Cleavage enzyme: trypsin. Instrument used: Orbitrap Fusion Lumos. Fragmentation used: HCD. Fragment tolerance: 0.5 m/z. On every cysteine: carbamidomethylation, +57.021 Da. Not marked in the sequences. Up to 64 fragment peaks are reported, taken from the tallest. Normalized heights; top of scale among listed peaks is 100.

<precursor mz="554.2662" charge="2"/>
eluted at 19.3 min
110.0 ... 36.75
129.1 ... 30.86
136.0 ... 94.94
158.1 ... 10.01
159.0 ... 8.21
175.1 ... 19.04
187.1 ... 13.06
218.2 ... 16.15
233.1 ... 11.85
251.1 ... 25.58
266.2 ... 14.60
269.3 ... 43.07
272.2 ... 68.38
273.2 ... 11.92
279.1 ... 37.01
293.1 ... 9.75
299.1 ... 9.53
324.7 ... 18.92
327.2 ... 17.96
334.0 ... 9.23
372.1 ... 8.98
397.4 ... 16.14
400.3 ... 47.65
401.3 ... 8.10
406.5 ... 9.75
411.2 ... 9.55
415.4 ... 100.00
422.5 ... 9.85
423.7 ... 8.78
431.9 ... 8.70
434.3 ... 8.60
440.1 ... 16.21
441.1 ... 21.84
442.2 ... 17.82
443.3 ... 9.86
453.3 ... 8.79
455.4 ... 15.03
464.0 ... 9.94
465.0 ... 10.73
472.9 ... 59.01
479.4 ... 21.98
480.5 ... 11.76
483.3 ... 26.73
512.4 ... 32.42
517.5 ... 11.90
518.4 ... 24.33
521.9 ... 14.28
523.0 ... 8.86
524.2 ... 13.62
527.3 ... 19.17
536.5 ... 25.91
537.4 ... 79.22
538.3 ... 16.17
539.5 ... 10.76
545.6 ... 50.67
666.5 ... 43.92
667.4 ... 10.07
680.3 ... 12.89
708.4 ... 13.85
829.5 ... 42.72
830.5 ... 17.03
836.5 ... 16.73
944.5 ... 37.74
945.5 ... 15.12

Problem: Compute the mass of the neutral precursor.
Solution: 1106.518 Da, calculated as (m/z − 1.00728) × 2.

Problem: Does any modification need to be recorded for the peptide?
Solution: No, there is none to report.

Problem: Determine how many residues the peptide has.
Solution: The peptide is 8 residues long.

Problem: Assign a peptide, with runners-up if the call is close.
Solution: YDYEHKPR
Chance of being right: 99%
Other possibilities: n/a

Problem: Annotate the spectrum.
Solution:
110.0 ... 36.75 [Imm-H]
129.1 ... 30.86 [unassigned]
136.0 ... 94.94 [unassigned]
158.1 ... 10.01 [unassigned]
159.0 ... 8.21 [unassigned]
175.1 ... 19.04 [y1]
187.1 ... 13.06 [unassigned]
218.2 ... 16.15 [unassigned]
233.1 ... 11.85 [unassigned]
251.1 ... 25.58 [a2]
266.2 ... 14.60 [unassigned]
269.3 ... 43.07 [y4^2+]
272.2 ... 68.38 [y2]
273.2 ... 11.92 [unassigned]
279.1 ... 37.01 [b2]
293.1 ... 9.75 [unassigned]
299.1 ... 9.53 [unassigned]
324.7 ... 18.92 [unassigned]
327.2 ... 17.96 [unassigned]
334.0 ... 9.23 [unassigned]
372.1 ... 8.98 [unassigned]
397.4 ... 16.14 [unassigned]
400.3 ... 47.65 [y3]
401.3 ... 8.10 [y3 M+1]
406.5 ... 9.75 [unassigned]
411.2 ... 9.55 [unassigned]
415.4 ... 100.00 [y6^2+]
422.5 ... 9.85 [unassigned]
423.7 ... 8.78 [unassigned]
431.9 ... 8.70 [unassigned]
434.3 ... 8.60 [unassigned]
440.1 ... 16.21 [unassigned]
441.1 ... 21.84 [unassigned]
442.2 ... 17.82 [b3]
443.3 ... 9.86 [unassigned]
453.3 ... 8.79 [unassigned]
455.4 ... 15.03 [unassigned]
464.0 ... 9.94 [unassigned]
465.0 ... 10.73 [unassigned]
472.9 ... 59.01 [y7^2+]
479.4 ... 21.98 [unassigned]
480.5 ... 11.76 [unassigned]
483.3 ... 26.73 [unassigned]
512.4 ... 32.42 [unassigned]
517.5 ... 11.90 [unassigned]
518.4 ... 24.33 [unassigned]
521.9 ... 14.28 [unassigned]
523.0 ... 8.86 [unassigned]
524.2 ... 13.62 [unassigned]
527.3 ... 19.17 [unassigned]
536.5 ... 25.91 [unassigned]
537.4 ... 79.22 [y4]
538.3 ... 16.17 [y4 M+1]
539.5 ... 10.76 [unassigned]
545.6 ... 50.67 [p-18^2+]
666.5 ... 43.92 [y5]
667.4 ... 10.07 [y5 M+1]
680.3 ... 12.89 [a5]
708.4 ... 13.85 [b5]
829.5 ... 42.72 [y6]
830.5 ... 17.03 [y6 M+1]
836.5 ... 16.73 [b6]
944.5 ... 37.74 [y7]
945.5 ... 15.12 [y7 M+1]

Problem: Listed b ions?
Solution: b2, b3, b5 and b6.

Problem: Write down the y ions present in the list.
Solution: y1, y2, y3, y4, y5, y6 and y7.

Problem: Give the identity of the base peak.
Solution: Assignment for m/z 415.4: y6^2+, i.e. the last 6 residues (YEHKPR), charge 2+.

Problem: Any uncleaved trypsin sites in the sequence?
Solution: Count: 0.